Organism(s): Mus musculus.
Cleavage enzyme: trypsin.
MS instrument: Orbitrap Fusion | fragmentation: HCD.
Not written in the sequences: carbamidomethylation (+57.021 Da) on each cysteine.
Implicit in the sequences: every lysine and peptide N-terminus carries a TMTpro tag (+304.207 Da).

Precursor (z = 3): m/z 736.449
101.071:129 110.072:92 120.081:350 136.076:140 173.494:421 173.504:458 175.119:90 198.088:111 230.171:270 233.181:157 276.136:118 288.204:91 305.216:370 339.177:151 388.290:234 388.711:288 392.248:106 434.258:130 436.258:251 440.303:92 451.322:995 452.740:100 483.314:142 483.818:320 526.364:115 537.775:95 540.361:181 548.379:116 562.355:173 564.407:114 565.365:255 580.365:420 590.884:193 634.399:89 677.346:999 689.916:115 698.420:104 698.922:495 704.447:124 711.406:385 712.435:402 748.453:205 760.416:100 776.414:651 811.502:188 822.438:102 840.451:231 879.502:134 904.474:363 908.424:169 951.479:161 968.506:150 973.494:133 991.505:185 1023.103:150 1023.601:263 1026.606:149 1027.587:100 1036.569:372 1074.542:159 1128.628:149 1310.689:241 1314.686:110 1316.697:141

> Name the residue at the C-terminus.
Lysine (K).

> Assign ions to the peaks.
y1 +K = 451.322; y2 +N = 565.365; y3 +F = 712.435; y4 +V = 811.502; y6 +SE = 1027.587; y7 +T = 1128.628; b3++ +KAA = 440.303; b4++ +S = 483.818; b5++ +I = 540.361; b6++ +T = 590.884; b7++ +S = 634.399; b8++ +E = 698.922; b9++ +V = 748.453; b8-H2O++ = 689.916; Imm-F = 120.081; tag ion = 305.216

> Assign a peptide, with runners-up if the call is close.
- KAASITSEVFNK	secure
Apparently also in the isolation window: EQDVQSTFQEMEK/3 at m/z 736.38, with y2 = 580.365; b3 = 677.346; y3 = 711.406; b4 = 776.414; y4 = 840.451; b5 = 904.474; y5 = 968.506; b6 = 991.505